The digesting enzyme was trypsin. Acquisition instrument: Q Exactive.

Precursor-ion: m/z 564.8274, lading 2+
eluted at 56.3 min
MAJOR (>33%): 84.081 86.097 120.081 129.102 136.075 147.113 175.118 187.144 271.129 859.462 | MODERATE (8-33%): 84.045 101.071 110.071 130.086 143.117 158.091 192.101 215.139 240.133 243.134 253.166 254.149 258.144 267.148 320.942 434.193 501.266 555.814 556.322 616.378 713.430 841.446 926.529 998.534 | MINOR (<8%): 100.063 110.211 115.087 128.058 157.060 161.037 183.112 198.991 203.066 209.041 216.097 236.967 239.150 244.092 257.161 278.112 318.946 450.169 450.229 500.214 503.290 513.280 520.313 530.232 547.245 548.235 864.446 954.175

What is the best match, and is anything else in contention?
{"IRNELSQLR": "very high, 98%"}

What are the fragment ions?
m/z 175.118: y1
m/z 503.290: y4
m/z 616.378: y5
m/z 859.462: y7
m/z 513.280: b4
m/z 841.446: b7
m/z 158.091: y1-NH3
m/z 998.534: y8-NH3
m/z 253.166: b2-NH3
m/z 555.814: p-H2O++
m/z 556.322: p-NH3++
m/z 84.045: immonium E-H2O
m/z 86.097: immonium L/I
m/z 101.071: immonium Q

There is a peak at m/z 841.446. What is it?
At m/z 841.446 the ion is b7, which denotes the first 7 residues (IRNELSQ), charge 1+.